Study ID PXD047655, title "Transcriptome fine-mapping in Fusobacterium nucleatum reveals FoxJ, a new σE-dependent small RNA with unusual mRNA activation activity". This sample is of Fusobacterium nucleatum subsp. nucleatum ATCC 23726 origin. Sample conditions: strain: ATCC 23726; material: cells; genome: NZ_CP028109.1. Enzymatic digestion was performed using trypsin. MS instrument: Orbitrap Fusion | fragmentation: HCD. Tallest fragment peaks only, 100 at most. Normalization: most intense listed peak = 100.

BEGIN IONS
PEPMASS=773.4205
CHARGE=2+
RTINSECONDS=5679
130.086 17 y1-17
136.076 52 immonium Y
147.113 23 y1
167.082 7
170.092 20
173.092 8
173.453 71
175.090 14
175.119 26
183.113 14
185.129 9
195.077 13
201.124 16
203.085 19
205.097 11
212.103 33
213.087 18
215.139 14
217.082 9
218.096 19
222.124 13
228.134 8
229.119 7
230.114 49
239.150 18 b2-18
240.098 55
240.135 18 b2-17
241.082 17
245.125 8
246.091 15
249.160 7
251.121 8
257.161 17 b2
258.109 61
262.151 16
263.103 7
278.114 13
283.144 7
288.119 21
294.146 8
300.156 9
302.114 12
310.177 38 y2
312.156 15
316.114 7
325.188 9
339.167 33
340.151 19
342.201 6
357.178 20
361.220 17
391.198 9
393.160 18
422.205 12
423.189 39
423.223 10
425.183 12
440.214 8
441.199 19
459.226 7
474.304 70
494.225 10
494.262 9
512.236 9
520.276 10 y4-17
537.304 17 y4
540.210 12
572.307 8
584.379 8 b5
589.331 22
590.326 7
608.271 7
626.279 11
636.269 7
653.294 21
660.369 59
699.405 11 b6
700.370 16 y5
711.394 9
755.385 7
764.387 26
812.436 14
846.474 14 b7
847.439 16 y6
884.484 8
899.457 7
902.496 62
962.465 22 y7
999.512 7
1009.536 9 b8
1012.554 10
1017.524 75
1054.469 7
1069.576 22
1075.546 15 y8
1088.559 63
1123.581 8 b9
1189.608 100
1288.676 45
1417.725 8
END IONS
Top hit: KQTLIDFYNLYK
Probability: 99%
Mods: none
Precursor mass error: +1.7 ppm
Explained intensity: 17%
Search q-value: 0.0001
Organism: Fusobacterium nucleatum
Observed mass: 1544.826 Da
Likely interfering peptide: QEVTADEIADIVSR [z=2] - y1 175.119, b2 258.109, y2 262.151, b3 357.178, y3 361.220, y4 474.304, y5 589.331, y6 660.369, y8 902.496, y9 1017.524, y10 1088.559, y11 1189.608, y12 1288.676, y13 1417.725